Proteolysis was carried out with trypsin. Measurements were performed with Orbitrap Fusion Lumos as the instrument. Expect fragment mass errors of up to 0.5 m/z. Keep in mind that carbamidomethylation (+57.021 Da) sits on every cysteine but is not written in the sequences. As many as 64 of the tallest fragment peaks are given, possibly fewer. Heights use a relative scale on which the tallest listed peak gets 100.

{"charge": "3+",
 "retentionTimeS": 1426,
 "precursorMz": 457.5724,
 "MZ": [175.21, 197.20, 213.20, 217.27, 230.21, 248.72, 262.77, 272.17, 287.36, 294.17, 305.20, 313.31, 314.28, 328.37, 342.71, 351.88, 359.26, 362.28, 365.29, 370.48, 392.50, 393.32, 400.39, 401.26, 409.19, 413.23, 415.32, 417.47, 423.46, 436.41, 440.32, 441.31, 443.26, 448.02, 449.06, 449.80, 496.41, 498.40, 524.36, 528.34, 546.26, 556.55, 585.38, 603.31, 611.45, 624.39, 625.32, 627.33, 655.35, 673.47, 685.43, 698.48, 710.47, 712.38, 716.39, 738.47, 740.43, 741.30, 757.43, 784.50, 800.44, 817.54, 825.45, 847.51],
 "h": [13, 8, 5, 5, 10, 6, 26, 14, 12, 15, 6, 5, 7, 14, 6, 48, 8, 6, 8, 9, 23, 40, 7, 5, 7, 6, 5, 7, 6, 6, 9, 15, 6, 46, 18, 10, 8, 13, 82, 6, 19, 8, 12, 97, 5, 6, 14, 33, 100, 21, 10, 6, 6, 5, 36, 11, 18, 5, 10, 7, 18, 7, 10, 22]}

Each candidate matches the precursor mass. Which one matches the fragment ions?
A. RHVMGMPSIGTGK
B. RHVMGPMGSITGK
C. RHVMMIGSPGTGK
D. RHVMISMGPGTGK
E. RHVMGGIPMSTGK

Candidate C: RHVMMIGSPGTGK. In terms of matched b and y ions, the counts are 10 for A, 7 for B, 16 for C, 9 for D and 8 for E.

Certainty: 99%
Assignments:
197.20  b3^2
230.21  y5^2
262.77  b4^2
294.17  b2
305.20  y3
328.37  b5^2
362.28  y4
365.29  a3
393.32  b3
413.23  b7^2
441.31  y5-H2O
448.02  b8-H2O^2
496.41  b9-H2O^2
524.36  b4
528.34  y6-H2O
546.26  y6
603.31  y7
627.33  a5
655.35  b5
716.39  y8
825.45  b7
847.51  y9